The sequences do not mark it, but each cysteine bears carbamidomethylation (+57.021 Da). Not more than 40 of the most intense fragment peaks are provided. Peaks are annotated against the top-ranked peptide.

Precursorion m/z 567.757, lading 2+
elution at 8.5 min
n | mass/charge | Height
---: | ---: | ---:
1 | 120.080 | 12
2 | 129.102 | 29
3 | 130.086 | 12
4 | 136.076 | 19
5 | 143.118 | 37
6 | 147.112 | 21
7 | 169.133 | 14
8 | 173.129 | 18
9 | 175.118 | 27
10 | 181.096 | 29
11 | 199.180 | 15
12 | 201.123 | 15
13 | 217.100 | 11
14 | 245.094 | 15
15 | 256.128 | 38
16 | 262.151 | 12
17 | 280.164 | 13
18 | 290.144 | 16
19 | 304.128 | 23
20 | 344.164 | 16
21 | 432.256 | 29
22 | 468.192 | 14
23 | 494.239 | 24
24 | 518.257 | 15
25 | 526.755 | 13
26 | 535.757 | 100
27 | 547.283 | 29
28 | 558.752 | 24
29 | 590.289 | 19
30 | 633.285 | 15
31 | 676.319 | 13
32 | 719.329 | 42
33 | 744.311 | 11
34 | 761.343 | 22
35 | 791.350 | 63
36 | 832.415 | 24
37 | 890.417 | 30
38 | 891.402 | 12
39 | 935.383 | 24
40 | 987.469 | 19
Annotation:
  175.118 y1
  181.096 b2-64
  217.100 a2
  245.094 b2
  280.164 b3-64
  344.164 b3
  432.256 y4
  494.239 y9^2
  535.757 parent-64^2
  547.283 y5
  558.752 parent-18^2
  676.319 y6
  791.350 y7
  890.417 y8
  987.469 y9
First choice: M[Oxidation]PVS[Formyl]EDSLGR, probable
Molecular formula: C45H75N13O19S | Calculated mass: 1133.5023 Da | Taxon: Dictyostelium discoideum | Precursor neutral mass: 1133.499 Da | Order taken from the database: S7-G9

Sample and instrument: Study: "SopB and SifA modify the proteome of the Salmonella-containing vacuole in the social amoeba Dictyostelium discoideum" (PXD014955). Species listed for the study: Dictyostelium discoideum and Salmonella enterica subsp. enterica serovar Typhimurium str. 14028S. Conditions of this sample: fraction: gel slice 5. Digestion: trypsin. Instrument: Q Exactive (fragmentation by HCD).